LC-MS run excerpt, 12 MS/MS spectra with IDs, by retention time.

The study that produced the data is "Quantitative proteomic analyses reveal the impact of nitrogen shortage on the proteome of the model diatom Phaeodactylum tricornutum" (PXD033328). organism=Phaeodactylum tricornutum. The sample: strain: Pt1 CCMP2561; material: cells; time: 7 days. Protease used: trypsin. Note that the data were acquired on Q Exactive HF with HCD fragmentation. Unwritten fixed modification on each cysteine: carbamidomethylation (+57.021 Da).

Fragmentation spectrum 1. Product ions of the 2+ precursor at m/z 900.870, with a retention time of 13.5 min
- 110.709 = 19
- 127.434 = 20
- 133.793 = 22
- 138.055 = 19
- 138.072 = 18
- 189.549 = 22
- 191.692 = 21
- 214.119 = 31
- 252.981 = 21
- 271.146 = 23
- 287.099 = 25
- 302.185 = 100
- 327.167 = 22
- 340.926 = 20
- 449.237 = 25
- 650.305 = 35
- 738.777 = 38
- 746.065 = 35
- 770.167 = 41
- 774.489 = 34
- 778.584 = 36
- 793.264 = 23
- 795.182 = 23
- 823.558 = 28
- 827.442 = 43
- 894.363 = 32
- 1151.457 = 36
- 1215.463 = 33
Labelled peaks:
214.119	b_2
449.237	y_5
650.305	y_7
1151.457	b_10
1215.463	y_11
Ranked matches:
1) VNGDTVEECM(ox)SNSGGTK: 0.90
Bonds covered: 4 of 16
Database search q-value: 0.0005
Order not shown by the fragments: V1-N2, G3-V6, E7-M10, S11-N12, S13-K17

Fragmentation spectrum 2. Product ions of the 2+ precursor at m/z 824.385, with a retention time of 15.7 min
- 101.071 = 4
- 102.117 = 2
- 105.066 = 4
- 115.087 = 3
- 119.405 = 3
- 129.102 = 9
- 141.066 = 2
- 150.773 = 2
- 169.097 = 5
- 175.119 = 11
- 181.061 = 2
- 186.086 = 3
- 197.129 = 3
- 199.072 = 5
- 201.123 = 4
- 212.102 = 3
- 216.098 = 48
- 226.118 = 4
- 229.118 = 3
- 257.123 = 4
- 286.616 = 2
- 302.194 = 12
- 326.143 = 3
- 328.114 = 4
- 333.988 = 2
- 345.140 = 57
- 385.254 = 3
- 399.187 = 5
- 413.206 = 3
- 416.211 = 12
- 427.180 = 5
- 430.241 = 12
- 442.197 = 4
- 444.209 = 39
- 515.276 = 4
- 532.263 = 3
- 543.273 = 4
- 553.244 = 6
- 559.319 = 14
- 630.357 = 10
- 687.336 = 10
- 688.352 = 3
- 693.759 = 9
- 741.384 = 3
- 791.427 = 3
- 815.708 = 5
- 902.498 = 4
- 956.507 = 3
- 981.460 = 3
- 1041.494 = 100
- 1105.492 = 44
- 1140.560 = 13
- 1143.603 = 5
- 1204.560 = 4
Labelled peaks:
101.071	Imm-Q
169.097	int(PA)
175.119	y_1
197.129	int(VP)
199.072	b_2-NH3
201.123	int(EV-CO)
216.098	b_2
226.118	int(PQ)
229.118	int(EV)
328.114	b_3-NH3
345.140	b_3
416.211	a_4
427.180	b_4-NH3
430.241	y_4
444.209	b_4
543.273	b_5
553.244	y_10++
1041.494	y_10-CH4SO
1105.492	y_10
1140.560	y_11-CH4SO
1204.560	y_11
Ranked matches:
1) SQEVVPQESSM(ox)PASR: 0.90
Bonds covered: 6 of 14
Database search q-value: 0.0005
Order not shown by the fragments: S1-Q2, P6-M11, P12-S14

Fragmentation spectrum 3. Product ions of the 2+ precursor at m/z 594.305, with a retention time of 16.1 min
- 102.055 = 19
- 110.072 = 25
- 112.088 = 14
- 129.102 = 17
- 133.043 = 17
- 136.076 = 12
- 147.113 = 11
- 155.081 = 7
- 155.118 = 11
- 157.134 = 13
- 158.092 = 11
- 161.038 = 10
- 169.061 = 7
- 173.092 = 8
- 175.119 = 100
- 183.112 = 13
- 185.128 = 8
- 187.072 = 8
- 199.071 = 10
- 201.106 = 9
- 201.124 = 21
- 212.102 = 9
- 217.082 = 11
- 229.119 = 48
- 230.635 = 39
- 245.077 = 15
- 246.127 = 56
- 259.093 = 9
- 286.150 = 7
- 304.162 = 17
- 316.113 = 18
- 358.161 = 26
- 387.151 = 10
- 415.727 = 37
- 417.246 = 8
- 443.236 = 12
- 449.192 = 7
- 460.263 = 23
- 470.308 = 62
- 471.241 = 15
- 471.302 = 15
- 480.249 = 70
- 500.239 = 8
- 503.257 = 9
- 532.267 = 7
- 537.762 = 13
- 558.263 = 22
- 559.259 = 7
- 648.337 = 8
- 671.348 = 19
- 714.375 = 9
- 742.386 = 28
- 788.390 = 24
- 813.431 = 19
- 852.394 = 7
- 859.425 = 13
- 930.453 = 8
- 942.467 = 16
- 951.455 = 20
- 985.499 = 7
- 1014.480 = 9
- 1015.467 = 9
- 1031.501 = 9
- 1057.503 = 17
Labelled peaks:
102.055	Imm-E
112.088	Imm-R-NH3
157.134	int(AI-CO)
158.092	y_1-NH3
175.119	y_1
185.128	int(AI)
201.124	a_2
217.082	int(DE-CO)
229.119	b_2
245.077	int(DE)
286.150	y_2-H2O
304.162	y_2
316.113	int(DEA)
358.161	b_3
387.151	int(DEAA)
415.727	y_7++
443.236	y_3-NH3
460.263	y_3
471.241	y_8-H2O++
480.249	y_8++
500.239	b_5
537.762	y_9++
558.263	y_4-NH3
671.348	y_5-NH3
742.386	y_6-NH3
813.431	y_7-NH3
942.467	y_8-NH3
1057.503	y_9-NH3
Ranked matches:
1) LDEAAIDRER: 0.99
Bonds covered: 7 of 9
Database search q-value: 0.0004
Order not shown by the fragments: I6-D7

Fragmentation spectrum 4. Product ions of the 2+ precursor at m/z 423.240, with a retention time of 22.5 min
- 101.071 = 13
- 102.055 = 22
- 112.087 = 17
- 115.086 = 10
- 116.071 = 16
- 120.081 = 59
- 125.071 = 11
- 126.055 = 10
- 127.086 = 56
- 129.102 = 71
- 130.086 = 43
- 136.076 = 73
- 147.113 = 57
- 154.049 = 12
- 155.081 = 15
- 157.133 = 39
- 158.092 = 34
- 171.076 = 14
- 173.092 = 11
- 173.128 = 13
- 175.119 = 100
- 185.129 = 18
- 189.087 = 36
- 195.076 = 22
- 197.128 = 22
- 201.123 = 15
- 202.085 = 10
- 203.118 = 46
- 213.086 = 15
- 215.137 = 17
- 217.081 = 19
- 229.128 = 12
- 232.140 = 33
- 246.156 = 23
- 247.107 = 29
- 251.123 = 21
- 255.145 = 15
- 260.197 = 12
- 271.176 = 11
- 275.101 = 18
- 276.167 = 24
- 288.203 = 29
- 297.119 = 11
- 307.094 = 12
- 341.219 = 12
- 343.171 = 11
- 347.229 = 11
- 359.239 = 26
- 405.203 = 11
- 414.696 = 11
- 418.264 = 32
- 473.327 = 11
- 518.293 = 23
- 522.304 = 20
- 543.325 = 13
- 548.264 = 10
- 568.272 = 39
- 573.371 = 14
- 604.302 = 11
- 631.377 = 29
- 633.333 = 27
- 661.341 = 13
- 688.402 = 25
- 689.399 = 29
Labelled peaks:
101.071	a_1
129.102	y_1-H2O
130.086	y_1-NH3
147.113	y_1
201.123	y_4-NH3++
260.197	y_2
297.119	b_3-H2O
347.229	y_3
418.264	y_4
568.272	b_6-H2O
Ranked matches:
1) QDAIASLK: 0.95
Bonds covered: 4 of 7
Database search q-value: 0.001
Order not shown by the fragments: Q1-I4

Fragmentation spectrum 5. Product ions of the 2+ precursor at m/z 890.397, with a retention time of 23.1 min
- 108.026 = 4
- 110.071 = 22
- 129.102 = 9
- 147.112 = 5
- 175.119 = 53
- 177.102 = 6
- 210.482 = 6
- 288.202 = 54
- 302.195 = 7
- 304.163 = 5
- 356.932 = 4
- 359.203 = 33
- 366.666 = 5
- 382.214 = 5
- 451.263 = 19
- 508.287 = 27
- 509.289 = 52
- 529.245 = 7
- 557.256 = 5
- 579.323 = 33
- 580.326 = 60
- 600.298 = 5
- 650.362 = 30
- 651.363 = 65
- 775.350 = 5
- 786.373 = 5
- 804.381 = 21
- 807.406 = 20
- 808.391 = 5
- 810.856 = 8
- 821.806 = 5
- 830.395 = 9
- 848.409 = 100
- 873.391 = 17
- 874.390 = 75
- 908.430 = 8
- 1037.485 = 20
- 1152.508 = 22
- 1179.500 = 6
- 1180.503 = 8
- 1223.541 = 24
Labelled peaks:
110.071	Imm-H
175.119	y_1
177.102	a_2
359.203	y_3
557.256	b_6
807.406	y_7
908.430	y_8
1037.485	y_9
1152.508	y_10
1223.541	y_11
Ranked matches:
1) GFGGTHADETGYVEPSR: 0.90
Bonds covered: 7 of 16
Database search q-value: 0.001
Order not shown by the fragments: G1-H6, G11-E14, P15-S16

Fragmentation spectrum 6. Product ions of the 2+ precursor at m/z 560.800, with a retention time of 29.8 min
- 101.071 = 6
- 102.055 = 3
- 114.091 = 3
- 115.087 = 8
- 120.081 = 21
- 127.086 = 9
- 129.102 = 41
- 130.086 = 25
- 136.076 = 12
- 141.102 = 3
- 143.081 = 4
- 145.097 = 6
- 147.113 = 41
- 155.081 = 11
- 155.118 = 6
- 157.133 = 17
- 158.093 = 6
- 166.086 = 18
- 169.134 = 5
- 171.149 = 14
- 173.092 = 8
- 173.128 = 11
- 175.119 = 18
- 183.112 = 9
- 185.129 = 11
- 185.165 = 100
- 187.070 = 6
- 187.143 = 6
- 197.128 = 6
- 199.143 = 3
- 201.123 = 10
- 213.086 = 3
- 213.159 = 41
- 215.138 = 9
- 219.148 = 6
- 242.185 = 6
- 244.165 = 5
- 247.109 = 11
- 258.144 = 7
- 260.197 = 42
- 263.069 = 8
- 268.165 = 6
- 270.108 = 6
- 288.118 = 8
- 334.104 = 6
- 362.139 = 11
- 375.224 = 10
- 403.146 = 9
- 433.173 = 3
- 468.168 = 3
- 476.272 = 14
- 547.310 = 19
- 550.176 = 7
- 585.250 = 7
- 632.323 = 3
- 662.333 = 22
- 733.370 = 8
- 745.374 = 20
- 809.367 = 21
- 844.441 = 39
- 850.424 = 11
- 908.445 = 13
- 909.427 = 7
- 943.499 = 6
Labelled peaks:
129.102	y_1-H2O
130.086	y_1-NH3
145.097	int(AT-CO)
147.113	y_1
155.081	int(AT-H2O)
171.149	int(VV-CO)
173.092	int(AT)
185.165	a_2
187.070	int(DA)
199.143	int(VV)
213.159	b_2
242.185	y_2-H2O
247.109	int(VM(ox))
260.197	y_2
263.069	int(M(ox)D)
270.108	int(DAT-H2O)
288.118	int(DAT)
334.104	int(M(ox)DA)
362.139	int(VM(ox)D)
375.224	y_3
403.146	int(DATD)
433.173	int(VM(ox)DA)
476.272	y_4
547.310	y_5
662.333	y_6
745.374	y_7-CH4SO
809.367	y_7
844.441	y_8-CH4SO
908.445	y_8
Ranked matches:
1) IVVM(ox)DATDLK: 0.99
Bonds covered: 8 of 9
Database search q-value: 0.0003
Order not shown by the fragments: I1-V2

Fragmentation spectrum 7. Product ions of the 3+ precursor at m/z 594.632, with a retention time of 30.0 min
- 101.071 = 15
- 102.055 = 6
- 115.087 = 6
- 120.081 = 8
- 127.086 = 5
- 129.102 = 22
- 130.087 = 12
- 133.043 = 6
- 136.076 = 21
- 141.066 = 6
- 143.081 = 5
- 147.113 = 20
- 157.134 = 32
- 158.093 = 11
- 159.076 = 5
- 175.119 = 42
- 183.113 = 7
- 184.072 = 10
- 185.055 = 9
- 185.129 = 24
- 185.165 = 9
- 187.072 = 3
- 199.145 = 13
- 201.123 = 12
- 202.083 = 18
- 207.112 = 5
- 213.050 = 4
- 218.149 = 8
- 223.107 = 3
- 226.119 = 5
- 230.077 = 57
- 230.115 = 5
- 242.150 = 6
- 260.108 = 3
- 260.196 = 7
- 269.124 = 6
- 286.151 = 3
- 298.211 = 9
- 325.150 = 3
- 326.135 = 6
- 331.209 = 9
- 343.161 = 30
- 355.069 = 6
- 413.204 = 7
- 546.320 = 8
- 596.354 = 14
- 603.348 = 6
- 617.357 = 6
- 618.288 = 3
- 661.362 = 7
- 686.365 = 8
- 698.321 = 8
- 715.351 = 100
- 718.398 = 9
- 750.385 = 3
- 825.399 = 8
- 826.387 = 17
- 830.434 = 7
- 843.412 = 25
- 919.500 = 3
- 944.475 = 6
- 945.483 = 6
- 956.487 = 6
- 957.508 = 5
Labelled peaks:
101.071	Imm-Q
102.055	Imm-E
129.102	y_1-H2O
130.087	y_1-NH3
133.043	Imm-C(cam)
147.113	y_1
157.134	a_2
185.129	b_2
201.123	y_2-NH3
218.149	y_2
298.211	b_3
546.320	y_5
617.357	y_6
718.398	y_7
Ranked matches:
1) AIIVCSESGM(ox)TATQVAK: 0.90
Bonds covered: 7 of 16
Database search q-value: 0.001
Order not shown by the fragments: A1-I2, V4-M10, T13-V15

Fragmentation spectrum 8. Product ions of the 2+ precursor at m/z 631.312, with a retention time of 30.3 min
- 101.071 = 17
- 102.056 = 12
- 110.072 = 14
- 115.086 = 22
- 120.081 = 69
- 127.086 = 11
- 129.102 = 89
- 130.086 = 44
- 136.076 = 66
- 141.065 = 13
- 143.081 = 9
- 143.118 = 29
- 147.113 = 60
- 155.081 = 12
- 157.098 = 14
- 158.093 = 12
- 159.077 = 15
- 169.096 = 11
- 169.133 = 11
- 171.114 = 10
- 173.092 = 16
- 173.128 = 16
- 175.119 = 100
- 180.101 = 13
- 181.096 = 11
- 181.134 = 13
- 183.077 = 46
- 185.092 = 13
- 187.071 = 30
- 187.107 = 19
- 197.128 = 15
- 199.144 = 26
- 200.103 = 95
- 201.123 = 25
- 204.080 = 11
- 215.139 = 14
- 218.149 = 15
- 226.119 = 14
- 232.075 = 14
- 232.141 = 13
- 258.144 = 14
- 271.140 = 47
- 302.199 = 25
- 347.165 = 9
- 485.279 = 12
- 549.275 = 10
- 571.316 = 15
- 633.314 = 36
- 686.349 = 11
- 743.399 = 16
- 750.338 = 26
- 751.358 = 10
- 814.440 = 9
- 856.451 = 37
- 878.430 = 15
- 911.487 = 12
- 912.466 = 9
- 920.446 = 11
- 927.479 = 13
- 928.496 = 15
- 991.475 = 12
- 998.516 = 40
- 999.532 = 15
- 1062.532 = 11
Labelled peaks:
101.071	Imm-Q
158.093	y_1-NH3
175.119	y_1
183.077	b_2-NH3
200.103	b_2
271.140	b_3
571.316	y_5-CH4SO
686.349	y_6-CH4SO
750.338	y_6
856.451	y_8-CH4SO
920.446	y_8
991.475	y_9
1062.532	y_10
Ranked matches:
1) AQAAGLDVVM(ox)DR: 0.90
Bonds covered: 5 of 11
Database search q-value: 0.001
Order not shown by the fragments: A1-Q2, G5-L6, D7-D11

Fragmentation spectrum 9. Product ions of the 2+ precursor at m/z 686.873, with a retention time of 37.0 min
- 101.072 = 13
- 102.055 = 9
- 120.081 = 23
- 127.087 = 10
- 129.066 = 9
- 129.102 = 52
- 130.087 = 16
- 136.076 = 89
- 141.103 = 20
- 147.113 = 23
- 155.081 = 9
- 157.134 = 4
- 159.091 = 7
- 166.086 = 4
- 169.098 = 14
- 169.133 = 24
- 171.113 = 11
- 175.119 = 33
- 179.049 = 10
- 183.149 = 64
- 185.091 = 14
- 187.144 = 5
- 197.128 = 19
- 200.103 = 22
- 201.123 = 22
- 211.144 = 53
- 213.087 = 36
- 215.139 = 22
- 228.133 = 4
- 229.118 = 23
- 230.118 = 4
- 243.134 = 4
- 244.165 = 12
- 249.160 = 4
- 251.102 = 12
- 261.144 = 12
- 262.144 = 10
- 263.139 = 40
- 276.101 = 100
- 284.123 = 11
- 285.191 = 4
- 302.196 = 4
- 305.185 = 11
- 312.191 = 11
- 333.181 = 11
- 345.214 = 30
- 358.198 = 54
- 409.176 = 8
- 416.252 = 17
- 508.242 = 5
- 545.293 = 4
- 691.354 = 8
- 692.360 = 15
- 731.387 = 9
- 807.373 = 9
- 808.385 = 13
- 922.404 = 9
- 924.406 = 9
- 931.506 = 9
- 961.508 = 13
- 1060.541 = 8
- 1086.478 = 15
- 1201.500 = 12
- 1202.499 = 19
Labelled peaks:
101.072	a_2
102.055	Imm-E
129.066	b_2
129.102	y_1-H2O
130.087	y_1-NH3
147.113	y_1
200.103	b_3
345.214	y_3
416.252	y_4
545.293	y_5
731.387	y_7
931.506	y_9
1060.541	y_10
Ranked matches:
1) AGALETVSVEAPTK: 0.90
Bonds covered: 9 of 13
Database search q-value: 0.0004
Order not shown by the fragments: A1-G2, T6-V7, S8-V9, P12-T13

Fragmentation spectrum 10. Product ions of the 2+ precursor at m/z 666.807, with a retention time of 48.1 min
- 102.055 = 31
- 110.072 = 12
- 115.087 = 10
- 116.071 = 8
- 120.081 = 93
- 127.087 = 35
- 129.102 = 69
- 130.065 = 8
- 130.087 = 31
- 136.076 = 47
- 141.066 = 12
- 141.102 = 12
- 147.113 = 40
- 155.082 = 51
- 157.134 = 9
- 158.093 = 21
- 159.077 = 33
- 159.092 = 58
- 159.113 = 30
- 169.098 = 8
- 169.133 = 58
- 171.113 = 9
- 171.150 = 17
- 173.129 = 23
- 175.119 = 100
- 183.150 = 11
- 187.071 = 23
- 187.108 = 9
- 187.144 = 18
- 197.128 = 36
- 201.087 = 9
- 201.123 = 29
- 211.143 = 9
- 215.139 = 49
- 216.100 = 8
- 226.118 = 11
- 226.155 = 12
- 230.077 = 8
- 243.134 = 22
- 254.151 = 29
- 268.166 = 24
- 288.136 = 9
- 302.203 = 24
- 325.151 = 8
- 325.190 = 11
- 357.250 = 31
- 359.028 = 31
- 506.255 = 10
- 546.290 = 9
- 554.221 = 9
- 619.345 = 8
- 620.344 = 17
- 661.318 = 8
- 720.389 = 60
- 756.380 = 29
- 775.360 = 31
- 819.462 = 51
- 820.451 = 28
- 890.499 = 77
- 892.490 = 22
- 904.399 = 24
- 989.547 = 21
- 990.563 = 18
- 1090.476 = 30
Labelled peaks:
102.055	Imm-E
158.093	y_1-NH3
159.092	Imm-W
175.119	y_1
215.139	a_2
243.134	b_2
546.290	y_4
661.318	y_5
775.360	y_6
904.399	y_7
1090.476	y_8
Ranked matches:
1) LEWENDELER: 0.99
Bonds covered: 6 of 9
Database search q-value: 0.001
Order not shown by the fragments: L1-E2, E7-E9

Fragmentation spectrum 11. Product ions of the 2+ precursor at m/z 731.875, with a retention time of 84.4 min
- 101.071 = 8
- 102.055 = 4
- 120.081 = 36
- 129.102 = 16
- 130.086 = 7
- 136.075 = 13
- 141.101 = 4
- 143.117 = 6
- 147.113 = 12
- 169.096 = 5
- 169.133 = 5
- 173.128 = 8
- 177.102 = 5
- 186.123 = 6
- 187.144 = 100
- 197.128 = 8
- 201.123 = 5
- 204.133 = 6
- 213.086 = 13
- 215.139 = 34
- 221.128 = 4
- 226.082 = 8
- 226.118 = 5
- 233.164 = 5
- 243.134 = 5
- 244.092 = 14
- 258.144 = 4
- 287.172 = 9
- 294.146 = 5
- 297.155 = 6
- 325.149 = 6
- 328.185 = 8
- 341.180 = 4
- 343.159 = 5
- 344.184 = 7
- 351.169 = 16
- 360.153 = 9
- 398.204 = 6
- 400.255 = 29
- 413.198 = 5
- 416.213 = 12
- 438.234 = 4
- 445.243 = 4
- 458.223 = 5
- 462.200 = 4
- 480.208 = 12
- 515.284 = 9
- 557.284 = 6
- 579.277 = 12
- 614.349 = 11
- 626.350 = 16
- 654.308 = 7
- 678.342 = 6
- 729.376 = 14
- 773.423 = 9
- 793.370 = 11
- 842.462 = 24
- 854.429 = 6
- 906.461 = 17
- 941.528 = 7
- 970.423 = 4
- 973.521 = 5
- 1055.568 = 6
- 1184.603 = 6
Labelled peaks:
102.055	Imm-E
129.102	y_1-H2O
130.086	y_1-NH3
147.113	y_1
187.144	a_2
197.128	b_2-H2O
215.139	b_2
287.172	y_3-CH4SO
294.146	y_2
325.149	int(ENV-H2O)
328.185	int(VLD)
343.159	int(ENV)
344.184	b_3
351.169	y_3
416.213	y_4-CH4SO
458.223	b_4
462.200	y_4-H2O
480.208	y_4
515.284	y_5-CH4SO
557.284	b_5
579.277	y_5
614.349	y_6-CH4SO
678.342	y_6
729.376	y_7-CH4SO
793.370	y_7
842.462	y_8-CH4SO
906.461	y_8
941.528	y_9-CH4SO
1055.568	y_10-CH4SO
1184.603	y_11-CH4SO
Ranked matches:
1) TLENVLDVVEGM(ox)K: 0.99
Bonds covered: 11 of 12
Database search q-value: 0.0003
Order not shown by the fragments: T1-L2

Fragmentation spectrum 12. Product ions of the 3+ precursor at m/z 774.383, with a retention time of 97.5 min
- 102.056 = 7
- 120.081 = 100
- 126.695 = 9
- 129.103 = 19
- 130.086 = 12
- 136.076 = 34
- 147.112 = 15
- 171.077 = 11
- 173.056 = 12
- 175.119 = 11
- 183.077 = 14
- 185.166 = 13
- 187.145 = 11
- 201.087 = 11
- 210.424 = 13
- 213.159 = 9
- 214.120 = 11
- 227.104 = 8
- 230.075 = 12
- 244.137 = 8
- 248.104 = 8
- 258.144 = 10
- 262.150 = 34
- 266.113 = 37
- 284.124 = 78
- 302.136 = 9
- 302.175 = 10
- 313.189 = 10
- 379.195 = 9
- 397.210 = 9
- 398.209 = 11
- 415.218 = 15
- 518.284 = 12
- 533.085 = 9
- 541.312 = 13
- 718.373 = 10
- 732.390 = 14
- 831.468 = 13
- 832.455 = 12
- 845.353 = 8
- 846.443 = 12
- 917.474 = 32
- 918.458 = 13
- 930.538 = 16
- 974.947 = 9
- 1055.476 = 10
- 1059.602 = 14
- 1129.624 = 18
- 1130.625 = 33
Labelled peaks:
102.056	Imm-E
136.076	Imm-Y
175.119	y_1
185.166	a_2
213.159	b_2
244.137	y_2-H2O
262.150	y_2
313.189	int(AAGL)
379.195	y_7-H2O++
718.373	y_6
846.443	y_8
917.474	y_9
918.458	b_8
1129.624	y_11
Ranked matches:
1) VLAEQVYDNCLVAAGLLDDSR: 0.90
Bonds covered: 8 of 20
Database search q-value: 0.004
Order not shown by the fragments: V1-L2, A3-D8, N9-C10, L11-V12, A14-G15, L16-D19